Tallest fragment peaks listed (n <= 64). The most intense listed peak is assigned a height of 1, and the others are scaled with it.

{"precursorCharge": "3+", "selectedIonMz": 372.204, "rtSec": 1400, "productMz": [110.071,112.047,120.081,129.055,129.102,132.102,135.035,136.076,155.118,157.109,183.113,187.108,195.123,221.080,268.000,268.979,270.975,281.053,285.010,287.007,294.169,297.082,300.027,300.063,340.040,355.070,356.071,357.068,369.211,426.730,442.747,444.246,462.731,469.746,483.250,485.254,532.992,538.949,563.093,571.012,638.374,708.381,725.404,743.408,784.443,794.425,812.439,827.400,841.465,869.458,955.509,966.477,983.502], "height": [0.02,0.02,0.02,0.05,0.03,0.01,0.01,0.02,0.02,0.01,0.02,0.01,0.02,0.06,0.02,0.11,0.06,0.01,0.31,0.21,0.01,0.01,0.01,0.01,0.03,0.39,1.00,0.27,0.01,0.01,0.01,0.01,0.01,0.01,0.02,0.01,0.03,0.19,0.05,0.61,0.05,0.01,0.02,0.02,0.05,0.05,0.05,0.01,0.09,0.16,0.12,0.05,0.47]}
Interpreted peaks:
983.502,b9
869.458,b8
955.509,a9
841.465,a8
812.439,b7
638.374,b5
794.425,b7-H2O
966.477,b9-NH3
784.443,a7
725.404,b6
483.250,b9-H2O++
132.102,y1
708.381,b6-NH3
Sequences that fit:
1. RPIRDSSGNL - confident
Bond coverage: 5 of 9 | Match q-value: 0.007 | Species: Homo sapiens | Precursor neutral mass: 1113.590 Da | Residues whose order the peaks leave open: R1-D5

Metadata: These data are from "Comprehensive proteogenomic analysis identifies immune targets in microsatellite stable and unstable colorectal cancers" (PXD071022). Sample: Homo sapiens. Conditions of this sample: material: primary tumor tissue (colon); clinical group: mucinous adenocarcinoma; extract: HLA class I peptides (W6/32 immunoprecipitation). Undigested sample; no protease applied. The spectra were recorded on Orbitrap Ascend.